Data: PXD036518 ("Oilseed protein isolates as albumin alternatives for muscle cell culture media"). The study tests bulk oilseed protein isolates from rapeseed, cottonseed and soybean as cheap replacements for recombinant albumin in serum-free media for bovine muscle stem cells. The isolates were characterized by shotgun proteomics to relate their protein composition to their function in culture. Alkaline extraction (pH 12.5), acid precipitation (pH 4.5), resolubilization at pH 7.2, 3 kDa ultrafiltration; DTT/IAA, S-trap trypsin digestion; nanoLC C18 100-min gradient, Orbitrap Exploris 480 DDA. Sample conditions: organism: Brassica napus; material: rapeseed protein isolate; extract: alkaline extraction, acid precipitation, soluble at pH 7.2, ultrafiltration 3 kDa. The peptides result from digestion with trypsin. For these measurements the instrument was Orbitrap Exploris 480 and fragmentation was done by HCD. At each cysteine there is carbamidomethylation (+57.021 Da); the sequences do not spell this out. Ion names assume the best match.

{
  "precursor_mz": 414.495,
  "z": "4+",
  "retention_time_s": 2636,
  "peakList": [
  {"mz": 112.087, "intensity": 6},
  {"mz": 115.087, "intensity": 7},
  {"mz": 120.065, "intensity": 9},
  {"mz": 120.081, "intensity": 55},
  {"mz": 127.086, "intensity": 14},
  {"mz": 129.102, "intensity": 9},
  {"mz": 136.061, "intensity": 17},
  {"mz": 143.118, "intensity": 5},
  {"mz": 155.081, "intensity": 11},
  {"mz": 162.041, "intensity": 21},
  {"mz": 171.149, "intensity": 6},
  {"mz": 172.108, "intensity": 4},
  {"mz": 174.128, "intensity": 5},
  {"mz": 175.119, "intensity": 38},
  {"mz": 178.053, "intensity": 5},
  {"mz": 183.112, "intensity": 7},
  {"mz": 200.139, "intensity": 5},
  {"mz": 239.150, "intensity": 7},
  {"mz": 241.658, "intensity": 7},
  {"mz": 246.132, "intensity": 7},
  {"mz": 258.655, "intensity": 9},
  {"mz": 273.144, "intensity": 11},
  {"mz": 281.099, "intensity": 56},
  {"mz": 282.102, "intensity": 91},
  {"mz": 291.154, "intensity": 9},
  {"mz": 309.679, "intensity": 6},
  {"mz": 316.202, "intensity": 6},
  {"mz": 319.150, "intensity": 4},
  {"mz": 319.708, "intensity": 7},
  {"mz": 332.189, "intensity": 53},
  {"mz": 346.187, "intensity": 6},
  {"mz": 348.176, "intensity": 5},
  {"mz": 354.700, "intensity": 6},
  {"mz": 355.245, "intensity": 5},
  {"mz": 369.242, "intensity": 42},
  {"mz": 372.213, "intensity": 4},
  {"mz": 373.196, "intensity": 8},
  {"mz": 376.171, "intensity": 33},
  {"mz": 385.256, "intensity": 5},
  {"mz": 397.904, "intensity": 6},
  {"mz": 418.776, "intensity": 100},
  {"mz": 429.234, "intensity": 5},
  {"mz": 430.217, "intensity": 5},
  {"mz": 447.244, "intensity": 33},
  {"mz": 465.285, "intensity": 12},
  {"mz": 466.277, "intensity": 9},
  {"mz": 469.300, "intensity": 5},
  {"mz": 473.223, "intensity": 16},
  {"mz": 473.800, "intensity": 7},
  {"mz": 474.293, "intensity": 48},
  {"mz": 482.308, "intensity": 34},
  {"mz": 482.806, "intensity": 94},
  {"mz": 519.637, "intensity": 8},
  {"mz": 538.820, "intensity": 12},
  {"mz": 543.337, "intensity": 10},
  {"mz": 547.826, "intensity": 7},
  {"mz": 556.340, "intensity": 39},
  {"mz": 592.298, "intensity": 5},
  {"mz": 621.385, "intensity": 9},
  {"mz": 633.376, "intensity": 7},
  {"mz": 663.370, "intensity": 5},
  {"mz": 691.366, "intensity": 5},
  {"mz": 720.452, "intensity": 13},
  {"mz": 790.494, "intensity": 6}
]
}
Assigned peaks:
175.119: y_1
385.256: y_3
482.308: y_4
241.658: y_4 2+
319.708: y_5 2+
369.242: y_6 2+
418.776: y_7 2+
482.806: y_8 2+
556.340: y_9 2+
633.376: y_11 2+
447.244: b_3
691.366: b_5
346.187: b_5 2+
465.285: y_4-NH3
621.385: y_5-NH3
720.452: y_6-NH3
474.293: y_8-NH3 2+
547.826: y_9-NH3 2+
372.213: b_2-H2O
373.196: b_2-NH3
429.234: b_3-H2O
430.217: b_3-NH3
663.370: a_5
127.086: internal-GP-CO
155.081: internal-GP
348.176: internal-K[+162.0528]G
355.245: internal-VVR
592.298: internal-K[+162.0528]GPF
112.087: imm(R-NH3)
120.081: imm(F)
Top hit: VK[+162.0528]GPFQVVRPPLR (confidence 0.75); alternatively other (confidence 0.25)